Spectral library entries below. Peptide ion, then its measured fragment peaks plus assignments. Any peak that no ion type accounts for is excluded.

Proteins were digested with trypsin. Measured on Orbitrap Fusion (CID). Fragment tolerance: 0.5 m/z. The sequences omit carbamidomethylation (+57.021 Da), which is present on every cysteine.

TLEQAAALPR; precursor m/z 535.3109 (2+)
(175.1, 59) <y1>,(187.2, 148) <a2>,(215.2, 200) <b2>,(272.2, 824) <y2>,(344.2, 151) <b3>,
(385.2, 708) <y3>,(386.3, 107) <y3 13C>,(428.3, 243) <y8(2+)>,(456.4, 513) <y4>,(457.3, 82) <y4 13C>,
(472.3, 184) <b4>,(484.9, 53) <y9(2+)>,(525.4, 88) <b5-H2O>,(526.4, 291) <precursor-H2O(2+)>,(527.4, 999) <y5>,
(528.4, 149) <y5 13C>,(543.3, 78) <b5>,(596.3, 97) <b6-H2O>,(598.4, 377) <y6>,(599.5, 109) <y6 13C>,
(614.3, 273) <b6>,(615.3, 65) <b6 13C>,(667.3, 128) <b7-H2O>,(685.4, 335) <b7>,(686.4, 102) <b7 13C>,
(726.5, 345) <y7>,(727.4, 128) <y7 13C>,(780.5, 140) <b8-H2O>,(798.5, 518) <b8>,(799.5, 141) <b8 13C>,
(838.5, 50) <y8-NH3>,(855.5, 520) <y8>,(856.6, 199) <y8 13C>
Confidence: secure

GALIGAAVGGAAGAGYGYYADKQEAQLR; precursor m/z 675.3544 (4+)
(242.2, 106) <b3>,(355.3, 151) <b4>,(519.6, 129) <b14(2+)>,(554.4, 141) <b7>,(597.6, 183) <y16(3+)>,
(653.5, 171) <b8>,(721.6, 367) <y12(2+)>,(803.1, 372) <y13(2+)>,(831.4, 472) <y14(2+)>,(838.5, 127) <b11>,
(857.9, 362) <y26(3+) or y15-H2O(2+)>,(867.2, 261) <y15(2+)>,(895.7, 999) <y16(2+)>,(930.9, 101) <y17(2+)>,(1023.8, 221) <y20(2+)>
Confidence: secure